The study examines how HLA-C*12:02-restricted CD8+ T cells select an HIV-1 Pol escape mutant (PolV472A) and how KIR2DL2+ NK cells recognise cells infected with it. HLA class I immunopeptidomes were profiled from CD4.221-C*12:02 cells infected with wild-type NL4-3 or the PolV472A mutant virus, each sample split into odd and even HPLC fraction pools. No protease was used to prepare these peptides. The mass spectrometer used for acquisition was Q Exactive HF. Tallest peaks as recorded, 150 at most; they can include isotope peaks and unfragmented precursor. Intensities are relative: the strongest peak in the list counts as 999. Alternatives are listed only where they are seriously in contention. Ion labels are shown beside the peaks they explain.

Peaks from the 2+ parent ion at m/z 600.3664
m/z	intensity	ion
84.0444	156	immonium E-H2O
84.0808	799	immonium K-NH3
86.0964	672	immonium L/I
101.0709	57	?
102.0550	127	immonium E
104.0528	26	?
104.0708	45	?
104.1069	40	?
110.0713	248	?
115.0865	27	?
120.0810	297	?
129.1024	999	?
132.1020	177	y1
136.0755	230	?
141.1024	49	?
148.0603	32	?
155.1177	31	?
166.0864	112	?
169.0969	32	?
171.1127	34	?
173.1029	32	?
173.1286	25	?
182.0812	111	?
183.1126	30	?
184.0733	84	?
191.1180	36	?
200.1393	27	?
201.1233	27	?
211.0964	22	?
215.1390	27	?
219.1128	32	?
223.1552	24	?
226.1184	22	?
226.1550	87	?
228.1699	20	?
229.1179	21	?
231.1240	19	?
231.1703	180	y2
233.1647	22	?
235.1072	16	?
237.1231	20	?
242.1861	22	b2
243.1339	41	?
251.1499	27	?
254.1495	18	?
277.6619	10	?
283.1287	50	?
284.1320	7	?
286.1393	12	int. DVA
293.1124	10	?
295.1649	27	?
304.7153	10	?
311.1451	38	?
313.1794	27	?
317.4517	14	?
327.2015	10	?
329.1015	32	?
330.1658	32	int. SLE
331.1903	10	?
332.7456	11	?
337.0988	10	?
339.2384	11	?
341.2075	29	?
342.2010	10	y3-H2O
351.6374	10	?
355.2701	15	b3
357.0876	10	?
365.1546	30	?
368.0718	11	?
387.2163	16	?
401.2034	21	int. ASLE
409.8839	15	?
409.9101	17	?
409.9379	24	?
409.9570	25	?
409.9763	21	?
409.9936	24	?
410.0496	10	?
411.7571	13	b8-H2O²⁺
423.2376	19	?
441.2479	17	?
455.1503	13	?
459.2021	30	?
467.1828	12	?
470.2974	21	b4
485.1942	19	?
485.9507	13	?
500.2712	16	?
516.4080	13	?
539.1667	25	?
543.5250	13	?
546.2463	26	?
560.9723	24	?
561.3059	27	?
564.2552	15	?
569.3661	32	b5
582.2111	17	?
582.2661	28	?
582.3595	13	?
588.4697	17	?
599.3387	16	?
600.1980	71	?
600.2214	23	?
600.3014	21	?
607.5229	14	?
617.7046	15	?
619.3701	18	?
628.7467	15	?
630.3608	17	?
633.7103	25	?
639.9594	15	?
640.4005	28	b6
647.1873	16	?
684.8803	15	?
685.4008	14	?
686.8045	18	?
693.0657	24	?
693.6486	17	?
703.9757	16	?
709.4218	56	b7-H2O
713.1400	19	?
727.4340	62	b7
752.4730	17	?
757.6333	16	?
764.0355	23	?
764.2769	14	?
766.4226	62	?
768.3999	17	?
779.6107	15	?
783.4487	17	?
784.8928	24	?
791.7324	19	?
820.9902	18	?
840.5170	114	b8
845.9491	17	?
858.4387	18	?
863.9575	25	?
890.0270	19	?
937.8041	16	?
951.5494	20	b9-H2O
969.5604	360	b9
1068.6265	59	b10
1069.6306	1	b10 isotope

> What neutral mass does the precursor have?
1198.718 Da, calculated as (m/z − 1.00728) × 2.

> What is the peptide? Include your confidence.
KILDVASLEVL
Assignment confidence: very high

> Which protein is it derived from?
Stalled ribosome sensor GCN1 (GCN1, Q92616, Homo sapiens), residues 2634 to 2644.